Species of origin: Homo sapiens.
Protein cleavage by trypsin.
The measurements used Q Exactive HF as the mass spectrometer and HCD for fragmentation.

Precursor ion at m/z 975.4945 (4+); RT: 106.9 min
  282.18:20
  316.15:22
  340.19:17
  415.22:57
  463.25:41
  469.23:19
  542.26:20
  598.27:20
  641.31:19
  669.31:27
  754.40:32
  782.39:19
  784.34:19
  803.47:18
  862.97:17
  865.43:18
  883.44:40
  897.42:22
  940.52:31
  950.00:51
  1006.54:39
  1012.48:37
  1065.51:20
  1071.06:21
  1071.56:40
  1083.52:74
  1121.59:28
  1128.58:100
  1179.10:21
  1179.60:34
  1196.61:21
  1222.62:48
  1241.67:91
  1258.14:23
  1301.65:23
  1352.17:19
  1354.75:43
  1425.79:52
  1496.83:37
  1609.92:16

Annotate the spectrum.
282.18 is b(3)-H2O | 316.15 is int SLD | 340.19 is int PEL | 415.22 is b(4) | 463.25 is y(4) | 469.23 is int PELE | 598.27 is int PELEE | 641.31 is b(6) | 669.31 is int PELEEA | 754.40 is b(7) | 803.47 is y(7) | 862.97 is y(16)^2 | 865.43 is b(8)-H2O | 883.44 is b(8) | 940.52 is y(8) | 950.00 is y(17)^2 | 1006.54 is y(18)^2 | 1012.48 is b(9) | 1065.51 is b(10)-H2O | 1071.06 is y(19)^2 | 1071.56 is y(9) | 1083.52 is b(10) | 1121.59 is y(20)^2 | 1128.58 is y(10) | 1179.10 is y(21)^2 | 1179.60 is y(21)^2 13C | 1196.61 is b(11) | 1222.62 is y(22)^2 | 1241.67 is y(11) | 1258.14 is y(23)^2 | 1301.65 is y(24)^2 | 1352.17 is y(25)^2 | 1354.75 is y(12) | 1425.79 is y(13) | 1496.83 is y(14) | 1609.92 is y(15)

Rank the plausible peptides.
VSLDPELEEALTSASDTELC(+71.04)DLAAILGMHNLITNTK (very high, 99%)

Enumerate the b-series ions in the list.
b4, b6, b7, b8, b9, b10 and b11.

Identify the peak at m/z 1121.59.
Peak at m/z 1121.59, assigned y(20)^2: the last 20 residues (TELCDLAAILGMHNLITNTK), charge 2+.

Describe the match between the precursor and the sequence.
The error is +6.7 ppm, given a calculated m/z of 975.4880.

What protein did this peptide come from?
Tropomodulin-3 (TMOD3, Q9NYL9), residues 113 to 148.